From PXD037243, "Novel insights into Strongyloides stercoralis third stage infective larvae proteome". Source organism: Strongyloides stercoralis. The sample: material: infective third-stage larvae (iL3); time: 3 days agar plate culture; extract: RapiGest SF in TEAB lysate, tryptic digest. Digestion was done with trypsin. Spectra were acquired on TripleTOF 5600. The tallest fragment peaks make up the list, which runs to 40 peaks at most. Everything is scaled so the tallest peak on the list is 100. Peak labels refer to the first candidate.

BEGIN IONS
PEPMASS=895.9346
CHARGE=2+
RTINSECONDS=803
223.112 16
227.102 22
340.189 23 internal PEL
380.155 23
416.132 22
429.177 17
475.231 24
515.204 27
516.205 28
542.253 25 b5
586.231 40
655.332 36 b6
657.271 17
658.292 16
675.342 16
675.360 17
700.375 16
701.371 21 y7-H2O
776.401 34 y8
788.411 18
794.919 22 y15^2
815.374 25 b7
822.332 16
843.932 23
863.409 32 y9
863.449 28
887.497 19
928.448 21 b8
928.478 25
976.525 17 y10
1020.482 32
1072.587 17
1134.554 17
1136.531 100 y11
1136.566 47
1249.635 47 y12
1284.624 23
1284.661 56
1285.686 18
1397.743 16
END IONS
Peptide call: SDPELIC[Carbamidomethyl]LSGGASESIR [fairly high]
Formula: C73H123N21O29S; Calculated monoisotopic mass: 1789.8516 Da; Error: +1.7 ppm; Bond coverage: 6 of 16; From protein: alanine transaminase (A0A0K0DZ66); Position in protein: 134-150